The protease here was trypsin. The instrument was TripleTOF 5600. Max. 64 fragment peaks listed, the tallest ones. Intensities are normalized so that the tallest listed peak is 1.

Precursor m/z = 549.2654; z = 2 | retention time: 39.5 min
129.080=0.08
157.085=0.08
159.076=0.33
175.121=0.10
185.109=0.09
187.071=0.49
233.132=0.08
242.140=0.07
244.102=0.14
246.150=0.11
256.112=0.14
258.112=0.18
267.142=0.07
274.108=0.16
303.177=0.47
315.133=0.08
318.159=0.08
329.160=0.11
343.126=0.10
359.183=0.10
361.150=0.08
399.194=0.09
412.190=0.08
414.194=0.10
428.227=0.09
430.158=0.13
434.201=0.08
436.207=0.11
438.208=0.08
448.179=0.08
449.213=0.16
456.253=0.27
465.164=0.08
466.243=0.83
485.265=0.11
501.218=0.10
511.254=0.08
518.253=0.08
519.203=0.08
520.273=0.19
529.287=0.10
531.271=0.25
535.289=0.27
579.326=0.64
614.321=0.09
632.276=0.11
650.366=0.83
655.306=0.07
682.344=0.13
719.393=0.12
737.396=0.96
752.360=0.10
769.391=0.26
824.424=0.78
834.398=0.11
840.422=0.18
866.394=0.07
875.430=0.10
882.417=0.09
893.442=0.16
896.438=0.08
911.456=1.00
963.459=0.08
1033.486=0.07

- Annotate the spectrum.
  159.076 → a2
175.121 → y1
187.071 → b2
274.108 → b3
303.177 → y3
343.126 → b4-H2O
430.158 → b5-H2O
449.213 → y4-NH3
466.243 → y4
519.203 → b6
579.326 → y5
650.366 → y6
719.393 → y7-H2O
737.396 → y7
824.424 → y8
893.442 → y9-H2O
911.456 → y9

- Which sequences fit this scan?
  DASSSAIYGAR
Posterior probability: 0.99

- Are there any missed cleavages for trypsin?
  No missed cleavages.